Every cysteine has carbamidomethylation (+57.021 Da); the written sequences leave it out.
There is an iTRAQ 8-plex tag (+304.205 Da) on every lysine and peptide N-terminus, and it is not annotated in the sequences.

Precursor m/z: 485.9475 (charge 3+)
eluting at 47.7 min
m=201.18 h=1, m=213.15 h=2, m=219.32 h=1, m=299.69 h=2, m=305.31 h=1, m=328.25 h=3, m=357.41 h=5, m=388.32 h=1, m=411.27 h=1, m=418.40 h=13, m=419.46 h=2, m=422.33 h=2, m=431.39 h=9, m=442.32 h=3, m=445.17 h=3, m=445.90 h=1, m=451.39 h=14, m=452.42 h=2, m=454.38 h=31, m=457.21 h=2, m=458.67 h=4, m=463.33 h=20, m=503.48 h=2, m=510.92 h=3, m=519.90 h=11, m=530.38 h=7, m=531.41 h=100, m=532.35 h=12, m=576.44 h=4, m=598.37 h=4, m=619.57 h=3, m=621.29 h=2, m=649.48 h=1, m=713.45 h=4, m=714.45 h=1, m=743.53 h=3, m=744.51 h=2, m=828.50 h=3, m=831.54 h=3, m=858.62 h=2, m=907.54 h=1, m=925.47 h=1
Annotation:
  451.39 y1
  598.37 y2
  299.69 y2^2
  713.45 y3
  357.41 y3^2
  828.50 y4
  463.33 y5^2
  519.90 y6^2
  418.40 b1
  531.41 b2
  743.53 b4
  454.38 y5-H2O^2
  510.92 y6-H2O^2
  419.46 b1 M+1
  452.42 y1 M+1
  532.35 b2 M+1
  714.45 y3 M+1
Candidates, best first:
1. LLPDDM(ox)K: 0.99
Mods: oxidation on M6
Matched intensity: 78%
Bonds covered: 6 of 6
Protein match: Long-chain-fatty-acid--CoA ligase 5 (Acsl5, O88813)
Position in protein: 335-341

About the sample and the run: Sampled organism(s): Rattus rattus. Recorded for this sample: material: INS-1E insulinoma cells; strain: INS-1E. Protease for the digest: trypsin. Note that the data were acquired on LTQ Orbitrap Velos with CID fragmentation. MS2 resolution: low (0.5 m/z tolerance).